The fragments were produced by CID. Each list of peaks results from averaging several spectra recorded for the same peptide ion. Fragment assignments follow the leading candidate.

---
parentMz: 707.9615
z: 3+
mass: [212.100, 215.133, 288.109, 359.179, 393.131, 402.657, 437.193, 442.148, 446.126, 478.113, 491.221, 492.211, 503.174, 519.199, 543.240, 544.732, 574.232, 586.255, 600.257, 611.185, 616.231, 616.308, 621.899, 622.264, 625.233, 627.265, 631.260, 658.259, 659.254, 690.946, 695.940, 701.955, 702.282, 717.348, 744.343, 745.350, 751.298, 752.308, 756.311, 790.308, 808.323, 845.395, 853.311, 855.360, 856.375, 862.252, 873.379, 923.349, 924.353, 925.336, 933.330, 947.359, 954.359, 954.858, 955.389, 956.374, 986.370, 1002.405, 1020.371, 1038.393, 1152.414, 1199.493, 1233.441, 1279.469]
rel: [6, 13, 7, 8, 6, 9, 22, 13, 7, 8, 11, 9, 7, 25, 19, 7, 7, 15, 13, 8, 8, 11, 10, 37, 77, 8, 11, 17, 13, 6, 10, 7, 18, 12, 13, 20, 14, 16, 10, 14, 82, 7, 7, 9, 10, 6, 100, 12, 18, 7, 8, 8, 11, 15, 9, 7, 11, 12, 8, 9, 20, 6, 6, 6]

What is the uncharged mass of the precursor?
2120.863 Da; that is (m/z − 1.00728) times 3.

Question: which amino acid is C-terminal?
Lysine, symbol K.

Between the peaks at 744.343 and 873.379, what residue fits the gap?
The separation is 129.036, consistent with glutamate (E) at residue mass 129.043.

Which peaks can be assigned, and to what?
- y4, 491.22
- y5, 622.26
- y6, 751.30
- y7, 808.32
- y8, 923.35
- y9²⁺, 519.20
- y10, 1152.41
- y11²⁺, 625.23
- y16²⁺, 954.36
- b2, 215.13
- b6, 744.34
- b7, 873.38
- b7²⁺, 437.19
- b9²⁺, 543.24
- b10, 1199.49
- b10²⁺, 600.26
- y7-H2O, 790.31
- y9-NH3, 1020.37
- y11-H2O²⁺, 616.23
- y17-NH3²⁺, 1002.41
- b7-H2O, 855.36
- b7-NH3, 856.38
- a7, 845.40
- precursor-H2O³⁺, 701.96
- precursor-NH3³⁺, 702.28
- internal-PDND, 442.15
- y16²⁺ 13C, 954.86

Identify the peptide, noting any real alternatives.
1) TIERDEEPDNDGEMC[Carbamidomethyl]SPK: 0.99

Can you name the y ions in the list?
y4, y5, y6, y7, y8, y9, y10, y11 and y16.

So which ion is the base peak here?
The ion b7 accounts for m/z 873.379: the first 7 residues (TIERDEE), charge 1+.